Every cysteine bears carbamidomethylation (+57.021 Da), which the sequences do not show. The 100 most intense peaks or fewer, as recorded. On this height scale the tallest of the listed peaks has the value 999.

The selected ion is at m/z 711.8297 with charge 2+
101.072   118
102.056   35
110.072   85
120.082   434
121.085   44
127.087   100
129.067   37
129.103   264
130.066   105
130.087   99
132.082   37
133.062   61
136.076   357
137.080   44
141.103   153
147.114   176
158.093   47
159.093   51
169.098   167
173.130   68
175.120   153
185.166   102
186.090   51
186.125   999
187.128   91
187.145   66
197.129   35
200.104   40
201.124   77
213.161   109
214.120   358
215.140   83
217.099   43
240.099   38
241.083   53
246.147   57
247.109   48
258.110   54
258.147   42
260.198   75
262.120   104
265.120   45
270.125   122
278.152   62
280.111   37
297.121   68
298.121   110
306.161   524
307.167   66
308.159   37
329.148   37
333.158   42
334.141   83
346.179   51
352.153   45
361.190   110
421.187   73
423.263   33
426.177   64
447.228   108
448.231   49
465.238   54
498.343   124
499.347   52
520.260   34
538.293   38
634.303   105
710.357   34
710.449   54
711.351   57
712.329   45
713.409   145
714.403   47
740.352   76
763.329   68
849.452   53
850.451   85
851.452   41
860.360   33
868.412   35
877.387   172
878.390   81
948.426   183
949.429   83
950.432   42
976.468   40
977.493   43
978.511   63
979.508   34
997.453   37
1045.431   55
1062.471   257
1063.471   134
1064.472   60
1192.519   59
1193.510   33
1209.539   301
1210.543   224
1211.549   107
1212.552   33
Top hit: NVFNANENVDMR
Match confidence: very high
Runners-up: n/a
Modified residues: none
Elemental formula: C58H91N19O21S
Theoretical neutral mass: 1421.6358 Da
Intensity explained: 50%
Taxon: Candida albicans
Observed mass: 1421.645 Da
Residues whose order the peaks leave open: N1-V2, N6-E7
Ion assignments:
175.120,y1
306.161,y2
421.187,y3
520.260,y4
634.303,y5
877.387,y7
948.426,y8
1062.471,y9
1209.539,y10
214.120,b2
361.190,b3
158.093,y1-NH3
860.360,y7-NH3
1192.519,y10-NH3
186.125,a2
186.090,internal NA
262.120,internal FN
329.148,internal NVD
333.158,internal FNA
102.056,imm(E)
120.082,imm(F)
121.085,imm(F) M+1
187.128,a2 M+1
307.167,y2 M+1
878.390,y7 M+1
949.429,y8 M+1
950.432,y8 M+2
1063.471,y9 M+1
1064.472,y9 M+2
1210.543,y10 M+1
1211.549,y10 M+2
1212.552,y10 M+3

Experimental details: Source organism: Candida albicans. Isolated mitochondria; filter-aided sample preparation with trypsin digestion on 30 kDa spin filters; LC-MS/MS on an LTQ Orbitrap Elite. Experimental condition: material: isolated mitochondria; extract: FASP trypsin digest. Proteins were cut into peptides with trypsin. Tandem mass spectra were obtained on LTQ Orbitrap Elite by means of HCD fragmentation.